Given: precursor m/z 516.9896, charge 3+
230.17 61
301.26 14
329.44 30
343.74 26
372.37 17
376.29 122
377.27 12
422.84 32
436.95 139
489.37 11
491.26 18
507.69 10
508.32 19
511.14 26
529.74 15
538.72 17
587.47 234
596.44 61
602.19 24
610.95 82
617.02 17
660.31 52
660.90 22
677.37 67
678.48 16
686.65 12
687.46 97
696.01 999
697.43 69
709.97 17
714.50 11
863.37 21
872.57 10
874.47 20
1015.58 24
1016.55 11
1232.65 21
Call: (tmt)-VK(tmt)GEWDK(tmt) (confidence 99%)
Mods: a TMT 6/10/11-plex tag on the N-terminus, a TMT 6/10/11-plex tag on K2 and a TMT 6/10/11-plex tag on K7; Calculated mass: 1547.9280 Da; Precursor error: +12.2 ppm; Matched intensity: 34%; Cleavages seen: 5 of 6; Taxon: Escherichia coli; Neutral mass: 1547.947 Da
Annotation:
mz,ion
343.74,b2++
376.29,y1
377.27,y1 isotope
436.95,b4++
491.26,y2
511.14,parent-H2O+++
587.47,b6++
610.95,y6++
660.31,y3-NH3
677.37,y3
678.48,y3 isotope
863.37,y5
872.57,b4

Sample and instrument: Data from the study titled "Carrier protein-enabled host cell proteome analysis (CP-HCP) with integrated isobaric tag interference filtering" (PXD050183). The analysed material came from Escherichia coli. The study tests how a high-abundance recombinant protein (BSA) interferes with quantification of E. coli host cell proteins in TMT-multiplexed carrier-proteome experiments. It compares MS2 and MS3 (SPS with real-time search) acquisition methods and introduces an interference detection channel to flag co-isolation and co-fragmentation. Sample details: strain: DH5-alpha; material: cell lysate digest; medium: LB broth. The protein sample was treated with trypsin for digestion. Peptides were fragmented with CID and the spectra were recorded on Orbitrap Fusion. MS2 resolution: low (0.5 m/z tolerance).